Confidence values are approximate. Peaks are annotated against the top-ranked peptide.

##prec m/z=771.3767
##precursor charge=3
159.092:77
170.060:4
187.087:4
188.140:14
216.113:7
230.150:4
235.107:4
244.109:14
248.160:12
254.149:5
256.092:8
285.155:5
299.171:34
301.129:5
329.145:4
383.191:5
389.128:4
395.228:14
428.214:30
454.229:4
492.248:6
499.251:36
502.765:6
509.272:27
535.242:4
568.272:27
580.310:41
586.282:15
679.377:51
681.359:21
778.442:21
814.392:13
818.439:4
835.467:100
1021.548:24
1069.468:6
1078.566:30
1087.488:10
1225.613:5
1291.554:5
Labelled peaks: y2 (248.16); y3 (395.23); y4 (509.27); y5 (580.31); y6 (679.38); y7 (778.44); y8 (835.47); y9 (1021.55); y10 (1078.57); b2 (299.17); b3 (428.21); b4 (499.25); b5 (586.28); b7 (814.39); b10 (1087.49); y2-H2O (230.15); y4-NH3 (492.25); y8-NH3 (818.44); y9-NH3²⁺ (502.77); b5-H2O (568.27); b6-H2O (681.36); internal-GW-CO (216.11); internal-GW (244.11); internal-VAN (285.16); internal-GWG (301.13); internal-QEA (329.15); internal-DGTD (389.13); imm W (159.09)
Leading candidate: (+57.02)-LQEASLDGTDFGWGVVANFTK
Confidence in the match: 75%
Neutral mass: 2311.108 Da

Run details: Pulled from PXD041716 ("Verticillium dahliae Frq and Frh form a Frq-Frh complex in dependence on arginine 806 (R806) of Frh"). The sample was obtained from Verticillium dahliae JR2. Sample conditions: strain: JR2; material: mycelium; medium: simulated xylem medium; time: 2 days; extract: GFP pull-down eluate. The protein sample was treated with trypsin for digestion. Acquired on Q Exactive HF. Peaks come from MaxQuant's processed lists, in which most multiply charged fragments are given as 1+.